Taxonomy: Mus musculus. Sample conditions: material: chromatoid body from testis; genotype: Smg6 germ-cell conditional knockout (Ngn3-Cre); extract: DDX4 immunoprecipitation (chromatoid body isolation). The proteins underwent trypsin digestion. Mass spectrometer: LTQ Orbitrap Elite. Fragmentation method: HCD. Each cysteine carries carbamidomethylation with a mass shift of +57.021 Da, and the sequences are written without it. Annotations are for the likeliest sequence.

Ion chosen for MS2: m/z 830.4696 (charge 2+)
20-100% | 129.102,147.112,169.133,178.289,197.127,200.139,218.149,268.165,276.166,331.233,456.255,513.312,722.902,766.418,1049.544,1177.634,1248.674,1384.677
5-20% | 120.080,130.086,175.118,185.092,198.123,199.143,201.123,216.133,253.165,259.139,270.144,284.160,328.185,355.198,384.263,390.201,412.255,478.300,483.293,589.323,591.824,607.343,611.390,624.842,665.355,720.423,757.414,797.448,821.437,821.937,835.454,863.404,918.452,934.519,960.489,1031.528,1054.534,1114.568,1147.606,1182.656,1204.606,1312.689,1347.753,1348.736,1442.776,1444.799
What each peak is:
* 147.112 = y1 +K
* 218.149 = y2 +A
* 331.233 = y3 +L
* 478.300 = y4 +F
* 607.343 = y5 +E
* 720.423 = y6 +L
* 835.454 = y7 +D
* 934.519 = y8 +V
* 1049.544 = y9 +D
* 1177.634 = y10 +K
* 589.323 = y10 2+
* 1248.674 = y11 +A
* 624.842 = y11 2+
* 1347.753 = y12 +V
* 1444.799 = y13 +P
* 722.902 = y13 2+
* 766.418 = y14 2+ +S
* 216.133 = b2 +KS
* 412.255 = b4 +PV
* 483.293 = b5 +A
* 611.390 = b6 +K
* 591.824 = b11 2+
* 665.355 = b12 2+ +F
* 1442.776 = b13 +L
* 757.414 = b14 2+ +A
* 129.102 = y1-H2O
* 130.086 = y1-NH3
* 200.139 = y2-H2O
* 201.123 = y2-NH3
* 1031.528 = y9-H2O
* 198.123 = b2-H2O
* 355.198 = b7-NH3 2+
* 1312.689 = b12-NH3
* 169.133 = internal PV-CO
* 185.092 = internal SP
* 197.127 = internal PV
* 268.165 = internal PVA
* 284.160 = internal SPV
* 328.185 = internal VDL
* 390.201 = internal LEF
* 120.080 = Imm-F
Peptide candidates:
* KSPVAKDVDLEFLAK [very high, 99%]
Modified residues: none; Calculated mass: 1658.9243 Da; Mass error: +0.2 ppm; Matched intensity: 65%; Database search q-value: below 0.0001; Protein: Transitional endoplasmic reticulum ATPase (Vcp, Q01853); Location: 663-677; Taxon: Mus musculus; Measured neutral mass: 1658.925 Da; Order not fixed by the main ion series: none
Probable second peptide in the scan: IRADIVENQVMDTR (2+, m/z 830.43): y1 175.118, y2 276.166, b4 456.255, b7 797.448, y7 863.404, b12 1384.677